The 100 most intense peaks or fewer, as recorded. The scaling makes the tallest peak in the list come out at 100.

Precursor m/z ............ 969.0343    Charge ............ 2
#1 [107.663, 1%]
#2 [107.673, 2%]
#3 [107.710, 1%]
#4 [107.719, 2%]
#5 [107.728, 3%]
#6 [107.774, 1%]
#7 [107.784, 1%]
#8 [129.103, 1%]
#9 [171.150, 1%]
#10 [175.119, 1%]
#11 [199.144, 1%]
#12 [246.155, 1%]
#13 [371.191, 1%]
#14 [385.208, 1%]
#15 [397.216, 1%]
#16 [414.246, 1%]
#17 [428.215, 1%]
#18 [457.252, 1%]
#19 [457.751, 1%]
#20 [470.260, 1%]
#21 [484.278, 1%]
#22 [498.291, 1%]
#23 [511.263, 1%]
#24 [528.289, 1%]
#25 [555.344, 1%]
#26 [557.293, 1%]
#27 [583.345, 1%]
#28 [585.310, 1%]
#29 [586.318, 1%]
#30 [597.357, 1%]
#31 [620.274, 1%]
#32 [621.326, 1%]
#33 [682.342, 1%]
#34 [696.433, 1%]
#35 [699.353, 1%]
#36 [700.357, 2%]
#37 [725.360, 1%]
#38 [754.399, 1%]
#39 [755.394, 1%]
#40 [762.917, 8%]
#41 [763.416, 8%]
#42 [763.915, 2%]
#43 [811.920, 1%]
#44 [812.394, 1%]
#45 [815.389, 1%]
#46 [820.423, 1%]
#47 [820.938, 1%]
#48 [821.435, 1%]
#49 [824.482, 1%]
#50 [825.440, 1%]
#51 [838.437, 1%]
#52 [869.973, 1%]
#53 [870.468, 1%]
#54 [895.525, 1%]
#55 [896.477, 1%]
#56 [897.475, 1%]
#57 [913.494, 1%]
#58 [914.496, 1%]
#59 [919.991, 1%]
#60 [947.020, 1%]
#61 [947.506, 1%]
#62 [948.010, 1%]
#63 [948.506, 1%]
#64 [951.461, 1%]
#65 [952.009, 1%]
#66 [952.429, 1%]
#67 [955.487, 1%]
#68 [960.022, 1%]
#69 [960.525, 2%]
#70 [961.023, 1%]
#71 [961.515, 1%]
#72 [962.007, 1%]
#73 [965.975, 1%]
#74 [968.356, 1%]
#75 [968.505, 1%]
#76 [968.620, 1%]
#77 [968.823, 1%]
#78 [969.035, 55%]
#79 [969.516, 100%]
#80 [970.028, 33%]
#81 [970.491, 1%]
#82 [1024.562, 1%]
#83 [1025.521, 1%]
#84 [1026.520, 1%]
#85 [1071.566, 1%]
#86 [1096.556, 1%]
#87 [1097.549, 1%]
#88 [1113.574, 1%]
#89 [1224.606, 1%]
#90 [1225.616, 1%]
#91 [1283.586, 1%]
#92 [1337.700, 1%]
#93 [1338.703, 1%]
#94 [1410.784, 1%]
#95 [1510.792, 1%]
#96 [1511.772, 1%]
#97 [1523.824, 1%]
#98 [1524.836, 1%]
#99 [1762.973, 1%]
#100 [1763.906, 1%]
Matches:
  VVVDGLLQAEAASRNPAAR 0.99
Mods: none | Formula: C82H141N27O27 | Theoretical neutral mass: 1936.0490 Da | Mass error: +2.6 ppm | Intensity explained: 36% | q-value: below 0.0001 | Protein match: Efflux transporter, RND family, MFP subunit (Amuc_0219, B2UMB3) | Species: Akkermansia muciniphila | Residues whose order the peaks leave open: A11-R14, P16-A17
Fragment annotation: a2 at 171.150, y1 at 175.119, b2 at 199.144, y2 at 246.155, int(VVDG) at 371.191, int(VDGL) at 385.208, y4-NH3 at 397.216, y4 at 414.246, y9^2 at 457.252, y9^2 isotope at 457.751, b5 at 470.260, y5-NH3 at 511.263, y5 at 528.289, y11^2 at 557.293, b6 at 583.345, y12^2 at 621.326, b7 at 696.433, y7-NH3 at 754.399, y15^2 at 762.917, y15^2 isotope at 763.416, y15^2 2nd isotope at 763.915, y16-NH3^2 at 811.920, y16^2 at 820.423, b8 at 824.482, y8-NH3 at 825.440, y17^2 at 869.973, y17^2 isotope at 870.468, b9 at 895.525, y9-NH3 at 896.477, y9-NH3 isotope at 897.475, y9 at 913.494, y9 isotope at 914.496, prec-H2O^2 at 960.022, prec-NH3^2 at 960.525, prec-NH3^2 isotope at 961.023, prec^2 at 969.035, b10 at 1024.562, y10-NH3 at 1025.521, y10-NH3 isotope at 1026.520, y11-NH3 at 1096.556, y11 at 1113.574, y12-NH3 at 1224.606, y12-NH3 isotope at 1225.616, y13-NH3 at 1337.700, y13-NH3 isotope at 1338.703, b15 at 1523.824, y15 at 1524.836

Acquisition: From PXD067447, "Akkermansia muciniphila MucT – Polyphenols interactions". Sample organism: Akkermansia muciniphila ATCC BAA-835. Experimental condition: strain: MucT (ATCC BAA-835); material: cells; medium: basal medium; treatment: vehicle control; time: 21 h. The peptides come from proteins digested with trypsin. Recorded with HCD fragmentation (instrument: Orbitrap Exploris 480).